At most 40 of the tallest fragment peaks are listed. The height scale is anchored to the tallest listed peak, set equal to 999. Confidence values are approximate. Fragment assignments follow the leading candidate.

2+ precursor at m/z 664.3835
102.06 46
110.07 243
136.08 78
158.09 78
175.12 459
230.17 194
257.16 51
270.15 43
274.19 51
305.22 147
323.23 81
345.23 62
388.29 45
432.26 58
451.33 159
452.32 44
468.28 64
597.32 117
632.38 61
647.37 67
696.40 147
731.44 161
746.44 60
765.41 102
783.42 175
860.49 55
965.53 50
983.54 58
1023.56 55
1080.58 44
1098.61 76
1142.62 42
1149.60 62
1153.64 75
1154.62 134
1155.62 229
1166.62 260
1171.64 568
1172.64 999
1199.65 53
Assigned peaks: imm. E at 102.06, imm. Y at 136.08, y_1-NH3 at 158.09, y_1 at 175.12, y_2-NH3 at 257.16, y_2 at 274.19, cleaved tag at 305.22, y_3 at 345.23, y_4 at 432.26, b_1 at 468.28, b_2 at 597.32, y_6 at 632.38, b_3 at 696.40, y_7 at 731.44, b_4-H2O at 765.41, b_4 at 783.42, y_8 at 860.49, b_6-H2O at 965.53, b_6 at 983.54, b_8 at 1153.64
Match: (tmtpro)-YEVSISAVR (confidence 0.99)
Elemental formula: C53[13C]7H99N13[15N]2O18; Precursor error: +4.2 ppm; Share of listed intensity explained: 38%; Source protein: Tenascin-R (Tnr, Q8BYI9); Organism: Mus musculus; Order taken from the database: none

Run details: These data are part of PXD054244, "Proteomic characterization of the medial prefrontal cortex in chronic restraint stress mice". Species of origin: Mus musculus. Sample conditions: material: medial prefrontal cortex. Protease for the digest: trypsin. Data acquired on Orbitrap Fusion Lumos.